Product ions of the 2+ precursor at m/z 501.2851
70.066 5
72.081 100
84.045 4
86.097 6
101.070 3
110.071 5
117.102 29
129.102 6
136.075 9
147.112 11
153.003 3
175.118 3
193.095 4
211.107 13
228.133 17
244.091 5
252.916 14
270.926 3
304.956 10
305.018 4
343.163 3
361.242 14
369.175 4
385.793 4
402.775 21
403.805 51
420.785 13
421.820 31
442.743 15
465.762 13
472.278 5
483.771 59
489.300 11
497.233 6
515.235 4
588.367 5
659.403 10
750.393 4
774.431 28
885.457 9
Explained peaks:
m/z 147.112: y1
m/z 361.242: y3
m/z 489.300: y4
m/z 588.367: y5
m/z 659.403: y6
m/z 774.431: y7
m/z 228.133: b2
m/z 343.163: b3
m/z 129.102: y1-H2O
m/z 472.278: y4-NH3
m/z 885.457: y8-NH3
m/z 442.743: y8-H2O 2+
m/z 211.107: b2-NH3
m/z 244.091: int QD
m/z 72.081: immonium V
m/z 84.045: immonium Q-NH3
m/z 86.097: immonium L/I
m/z 101.070: immonium Q
Proposed peptide: VQDAVQTLK 99%
Mods: none; Chemical formula: C43H76N12O15; Bond coverage: 6 of 8

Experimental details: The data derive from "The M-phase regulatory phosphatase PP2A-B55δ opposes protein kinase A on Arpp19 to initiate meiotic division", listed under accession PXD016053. The sample comes from Xenopus laevis. Digestion of the proteins employed trypsin. Acquired on Q Exactive Plus.